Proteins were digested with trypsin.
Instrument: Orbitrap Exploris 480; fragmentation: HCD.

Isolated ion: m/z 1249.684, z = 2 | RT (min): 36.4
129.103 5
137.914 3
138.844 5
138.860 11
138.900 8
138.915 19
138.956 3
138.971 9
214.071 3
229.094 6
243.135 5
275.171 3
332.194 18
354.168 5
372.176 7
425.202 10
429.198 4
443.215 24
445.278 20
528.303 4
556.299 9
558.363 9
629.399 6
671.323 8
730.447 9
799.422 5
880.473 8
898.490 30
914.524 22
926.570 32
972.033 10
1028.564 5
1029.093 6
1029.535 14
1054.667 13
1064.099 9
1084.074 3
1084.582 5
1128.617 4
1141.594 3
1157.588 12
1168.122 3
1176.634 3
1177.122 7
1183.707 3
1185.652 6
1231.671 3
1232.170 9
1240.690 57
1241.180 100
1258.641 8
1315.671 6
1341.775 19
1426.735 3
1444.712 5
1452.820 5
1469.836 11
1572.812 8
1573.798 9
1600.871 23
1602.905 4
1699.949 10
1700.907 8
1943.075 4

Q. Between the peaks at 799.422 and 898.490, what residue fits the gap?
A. The spacing comes out at 99.068. That corresponds to valine (V), residue mass 99.068.

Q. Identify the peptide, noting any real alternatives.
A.
* EIEAIDKVMQTGEKPVTAILGGAK 0.99

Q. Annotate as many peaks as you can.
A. 129.103 y1-H2O, 243.135 b2, 275.171 y3, 332.194 y4, 354.168 b3-H2O, 372.176 b3, 425.202 b4-H2O, 429.198 int EAID, 443.215 b4, 445.278 y5, 528.303 a5, 556.299 b5, 558.363 y6, 629.399 y7, 671.323 b6, 730.447 y8, 799.422 b7, 880.473 b8-H2O, 898.490 b8, 914.524 y18^2, 926.570 y10, 972.033 y19^2, 1028.564 y20^2, 1029.535 b9, 1054.667 y11, 1064.099 y21^2, 1084.074 b20^2, 1084.582 b20^2+i, 1128.617 y22^2, 1157.588 b10, 1168.122 b23-NH3^2, 1176.634 b23^2, 1183.707 y12, 1240.690 p-H2O^2, 1241.180 p-NH3^2, 1258.641 b11, 1315.671 b12, 1341.775 y14, 1444.712 b13, 1452.820 y15-NH3, 1469.836 y15, 1572.812 b14, 1600.871 y16, 1699.949 y17, 1943.075 y19

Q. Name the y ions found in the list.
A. y3, y4, y5, y6, y7, y8, y10, y11, y12, y14, y15, y16, y17, y18, y19, y20, y21 and y22.